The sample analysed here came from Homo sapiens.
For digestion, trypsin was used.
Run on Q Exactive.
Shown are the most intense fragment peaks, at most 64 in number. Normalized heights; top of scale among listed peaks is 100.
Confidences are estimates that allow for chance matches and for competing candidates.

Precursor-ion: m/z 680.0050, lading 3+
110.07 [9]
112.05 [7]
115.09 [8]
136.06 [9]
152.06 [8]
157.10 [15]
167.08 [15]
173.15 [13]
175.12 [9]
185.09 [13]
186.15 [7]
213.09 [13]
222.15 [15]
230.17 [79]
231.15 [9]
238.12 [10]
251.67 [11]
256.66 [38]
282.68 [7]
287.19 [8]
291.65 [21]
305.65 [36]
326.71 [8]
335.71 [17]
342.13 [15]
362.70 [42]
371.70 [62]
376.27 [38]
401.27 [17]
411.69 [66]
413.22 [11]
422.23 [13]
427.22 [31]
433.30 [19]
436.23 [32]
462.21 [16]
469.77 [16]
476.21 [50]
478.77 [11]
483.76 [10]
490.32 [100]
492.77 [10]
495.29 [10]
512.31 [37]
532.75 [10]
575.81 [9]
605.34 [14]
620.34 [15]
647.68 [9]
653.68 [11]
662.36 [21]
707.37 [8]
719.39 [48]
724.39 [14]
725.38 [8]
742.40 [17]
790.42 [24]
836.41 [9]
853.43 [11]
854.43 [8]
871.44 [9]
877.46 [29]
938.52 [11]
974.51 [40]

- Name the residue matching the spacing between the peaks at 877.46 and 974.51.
  They sit 97.05 apart, and that matches proline (P) (residue mass 97.05).

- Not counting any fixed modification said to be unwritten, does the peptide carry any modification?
  The answer is yes: a TMT 6/10/11-plex tag on the N-terminus, phosphorylation on S3 and a TMT 6/10/11-plex tag on K16.

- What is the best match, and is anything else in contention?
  {"(+229.16)-GRS(+79.97)PDELPSAGGDGGK(+229.16)": 0.99}

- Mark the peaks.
  157.10 [internal PS-CO] | 167.08 [internal PS-H2O] | 185.09 [internal PS] | 213.09 [internal PD] | 222.15 [b2^2] | 230.17 [tag ion] | 256.66 [b3-H3PO4^2] | 287.19 [b1] | 305.65 [b3^2] | 342.13 [internal PDE] | 362.70 [b5-H3PO4^2] | 376.27 [y1] | 411.69 [b5^2] | 427.22 [b6-H3PO4^2] | 433.30 [y2] | 476.21 [b6^2] | 483.76 [b7-H3PO4^2] | 490.32 [y3] | 512.31 [b3-H3PO4] | 532.75 [b7^2] | 575.81 [b9-H3PO4^2] | 605.34 [y4] | 662.36 [y5] | 719.39 [y6] | 724.39 [b5-H3PO4] | 790.42 [y7] | 853.43 [b6-H3PO4] | 877.46 [y8] | 974.51 [y9]

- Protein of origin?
  Protein diaphanous homolog 1 (DIAPH1, O60610), residues 20 to 35.

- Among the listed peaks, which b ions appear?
  b1, b2, b3, b5, b6 and b7.

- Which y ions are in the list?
  y1, y2, y3, y4, y5, y6, y7, y8 and y9.